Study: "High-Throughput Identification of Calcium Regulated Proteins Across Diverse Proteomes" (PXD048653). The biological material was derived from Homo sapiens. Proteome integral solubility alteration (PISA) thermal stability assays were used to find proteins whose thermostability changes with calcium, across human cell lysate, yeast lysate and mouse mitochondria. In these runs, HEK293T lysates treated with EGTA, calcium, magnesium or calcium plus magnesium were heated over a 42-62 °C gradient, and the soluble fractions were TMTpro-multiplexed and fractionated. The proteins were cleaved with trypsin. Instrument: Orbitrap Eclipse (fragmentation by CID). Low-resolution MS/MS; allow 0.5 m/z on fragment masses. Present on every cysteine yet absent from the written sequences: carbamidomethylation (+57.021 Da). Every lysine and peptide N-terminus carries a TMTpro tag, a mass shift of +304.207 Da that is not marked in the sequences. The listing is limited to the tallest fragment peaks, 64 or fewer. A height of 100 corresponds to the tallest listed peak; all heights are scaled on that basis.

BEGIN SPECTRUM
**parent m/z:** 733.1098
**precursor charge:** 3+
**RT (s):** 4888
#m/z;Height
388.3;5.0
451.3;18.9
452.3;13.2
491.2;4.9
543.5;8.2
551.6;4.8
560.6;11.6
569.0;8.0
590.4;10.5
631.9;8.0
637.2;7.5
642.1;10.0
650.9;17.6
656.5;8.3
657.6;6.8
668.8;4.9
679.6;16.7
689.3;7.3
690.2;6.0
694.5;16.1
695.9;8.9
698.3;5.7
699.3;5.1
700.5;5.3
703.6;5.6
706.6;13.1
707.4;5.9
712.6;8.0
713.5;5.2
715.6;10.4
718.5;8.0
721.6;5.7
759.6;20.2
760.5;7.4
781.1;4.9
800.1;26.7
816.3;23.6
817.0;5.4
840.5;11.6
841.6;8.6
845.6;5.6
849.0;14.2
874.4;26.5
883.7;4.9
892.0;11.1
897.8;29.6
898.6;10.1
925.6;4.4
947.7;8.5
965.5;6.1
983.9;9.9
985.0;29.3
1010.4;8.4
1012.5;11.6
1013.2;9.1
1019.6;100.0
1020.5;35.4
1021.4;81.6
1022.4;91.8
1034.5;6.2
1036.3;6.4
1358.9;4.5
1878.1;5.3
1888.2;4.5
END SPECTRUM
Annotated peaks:
ion	m/z
y1	451.3
y2	883.7
y3	985.0
y4++	543.5
y6++	650.9
y7++	679.6
b3	656.5
b5	840.5
b6	897.8
b11++	874.4
y6-H2O++	642.1
b6 isotope	898.6
Peptide candidates:
  FGFAIGSQTTKK (prob. 99%)
Modifications: only the fixed ones
Mass error: -0.6 ppm
Cleavages seen: 7 of 11
From protein: PEST proteolytic signal-containing nuclear protein (PCNP, Q8WW12)
Taxon: Homo sapiens